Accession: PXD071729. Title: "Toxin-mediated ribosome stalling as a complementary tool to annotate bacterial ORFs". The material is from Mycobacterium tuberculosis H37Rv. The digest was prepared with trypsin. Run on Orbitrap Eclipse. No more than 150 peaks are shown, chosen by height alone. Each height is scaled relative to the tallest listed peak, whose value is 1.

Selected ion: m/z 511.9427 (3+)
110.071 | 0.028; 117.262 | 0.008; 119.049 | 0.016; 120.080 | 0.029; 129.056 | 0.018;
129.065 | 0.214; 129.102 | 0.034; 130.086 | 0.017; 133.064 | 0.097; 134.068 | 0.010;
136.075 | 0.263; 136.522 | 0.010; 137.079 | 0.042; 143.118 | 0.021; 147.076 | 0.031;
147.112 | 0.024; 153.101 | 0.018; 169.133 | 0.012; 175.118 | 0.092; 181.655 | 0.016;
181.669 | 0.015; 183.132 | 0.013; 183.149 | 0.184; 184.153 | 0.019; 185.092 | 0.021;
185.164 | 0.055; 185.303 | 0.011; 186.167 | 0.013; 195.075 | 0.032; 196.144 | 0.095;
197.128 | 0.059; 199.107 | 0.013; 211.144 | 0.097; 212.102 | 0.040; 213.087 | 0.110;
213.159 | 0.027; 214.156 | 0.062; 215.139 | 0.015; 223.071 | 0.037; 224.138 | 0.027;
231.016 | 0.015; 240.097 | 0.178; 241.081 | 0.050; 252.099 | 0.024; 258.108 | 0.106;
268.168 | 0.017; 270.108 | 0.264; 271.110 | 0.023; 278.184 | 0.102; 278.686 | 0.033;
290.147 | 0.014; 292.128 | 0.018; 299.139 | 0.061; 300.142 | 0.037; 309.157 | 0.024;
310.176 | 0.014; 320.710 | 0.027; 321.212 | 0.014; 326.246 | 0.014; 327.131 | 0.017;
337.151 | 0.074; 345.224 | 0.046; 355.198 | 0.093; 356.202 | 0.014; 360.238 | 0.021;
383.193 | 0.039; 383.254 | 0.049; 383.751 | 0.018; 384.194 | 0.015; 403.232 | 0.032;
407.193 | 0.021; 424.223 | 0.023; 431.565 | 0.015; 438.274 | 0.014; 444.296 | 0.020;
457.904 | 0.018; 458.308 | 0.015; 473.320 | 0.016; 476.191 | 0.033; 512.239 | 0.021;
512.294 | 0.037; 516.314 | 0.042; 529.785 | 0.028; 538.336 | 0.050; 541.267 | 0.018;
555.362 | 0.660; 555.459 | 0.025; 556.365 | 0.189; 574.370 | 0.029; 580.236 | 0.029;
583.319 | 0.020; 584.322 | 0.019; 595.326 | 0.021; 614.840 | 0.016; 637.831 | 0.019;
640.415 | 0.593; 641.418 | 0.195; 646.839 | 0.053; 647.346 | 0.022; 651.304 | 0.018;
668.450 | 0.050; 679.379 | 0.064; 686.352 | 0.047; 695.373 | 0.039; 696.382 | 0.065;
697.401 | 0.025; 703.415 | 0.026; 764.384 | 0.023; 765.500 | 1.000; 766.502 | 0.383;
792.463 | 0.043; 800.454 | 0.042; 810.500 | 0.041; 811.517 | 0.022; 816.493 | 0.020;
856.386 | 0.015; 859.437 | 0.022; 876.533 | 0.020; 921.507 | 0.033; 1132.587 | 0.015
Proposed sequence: QLPMTM(+15.99)LETIGRK
Confidence: 65%
Alternative assignments: QLPM(+15.99)TMLETIGRK [25%]
Positional isomers that this scan does not fully resolve.
Neutral mass: 1532.806 Da
Assigned peaks (first sequence):
* 147.11 = y1
* 360.24 = y3
* 473.32 = y4
* 574.37 = y5
* 703.42 = y6
* 816.49 = y7
* 646.84 = y11(2+)
* 431.57 = y11(3+)
* 129.10 = y1-H2O
* 130.09 = y1-NH3
* 614.84 = y11-CH4SO(2+)
* 637.83 = y11-H2O(2+)
* 224.14 = b2-H2O
* 214.16 = a2
* 647.35 = y11(2+) isotope